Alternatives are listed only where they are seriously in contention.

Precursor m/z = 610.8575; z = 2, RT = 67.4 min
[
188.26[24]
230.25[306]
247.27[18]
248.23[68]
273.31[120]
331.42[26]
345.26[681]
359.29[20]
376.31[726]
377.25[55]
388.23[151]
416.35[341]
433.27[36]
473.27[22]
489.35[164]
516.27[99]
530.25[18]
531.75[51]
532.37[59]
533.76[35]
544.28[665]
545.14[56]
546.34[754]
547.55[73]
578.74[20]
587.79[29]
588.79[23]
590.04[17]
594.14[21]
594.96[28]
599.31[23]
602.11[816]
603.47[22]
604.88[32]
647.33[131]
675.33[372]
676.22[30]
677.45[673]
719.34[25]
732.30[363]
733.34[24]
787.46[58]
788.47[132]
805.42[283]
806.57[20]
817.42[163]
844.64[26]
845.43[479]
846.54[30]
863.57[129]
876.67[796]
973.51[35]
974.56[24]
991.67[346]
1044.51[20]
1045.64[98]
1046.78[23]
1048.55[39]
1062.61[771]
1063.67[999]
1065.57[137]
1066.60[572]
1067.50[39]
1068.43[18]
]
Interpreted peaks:
| m/z | ion |
|---|---|
| 376.31 | y1 +K[TMT6plex] |
| 489.35 | y2 +I |
| 546.34 | y3 +G |
| 677.45 | y4 +M |
| 805.42 | y5 +Q |
| 876.67 | y6 +A |
| 345.26 | b1 +[TMT6plex]-D |
| 416.35 | b2 +A |
| 544.28 | b3 +Q |
| 675.33 | b4 +M |
| 732.30 | b5 +G |
| 845.43 | b6 +I |
| 359.29 | y1-NH3 |
| 787.46 | y5-H2O |
| 788.47 | y5-NH3 |
| 388.23 | a2 |
| 516.27 | a3 |
| 647.33 | a4 |
| 817.42 | a6 |
| 602.11 | precursor-H2O^2+ |
| 377.25 | y1 M+1 |
| 545.14 | b3 M+1 |
| 676.22 | b4 M+1 |
| 733.34 | b5 M+1 |
| 806.57 | y5 M+1 |
| 846.54 | b6 M+1 |
Call: [TMT6plex]-DAQMGIK[TMT6plex]
P(correct): 0.99
Molecular formula: C47[13C]8H95N11[15N]2O15S
Monoisotopic mass: 1219.7000 Da
Mass error: +0.3 ppm
Explained intensity: 65%
Protein's organism: Paratrimastix pyriformis
Residues whose order the peaks leave open: none

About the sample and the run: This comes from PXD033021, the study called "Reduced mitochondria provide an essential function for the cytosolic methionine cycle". Organism(s): Paratrimastix pyriformis. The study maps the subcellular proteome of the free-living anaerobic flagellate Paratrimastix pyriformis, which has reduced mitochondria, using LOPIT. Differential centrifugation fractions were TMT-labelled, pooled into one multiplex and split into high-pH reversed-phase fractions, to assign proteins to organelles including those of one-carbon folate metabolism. Sample conditions: material: cells; tmt channels: differential centrifugation subcellular fractions (LOPIT). The peptides result from digestion with trypsin. The peptide ions were fragmented by CID; the mass spectrometer was Orbitrap Fusion. The fragment scans are low resolution (about ±0.5 m/z).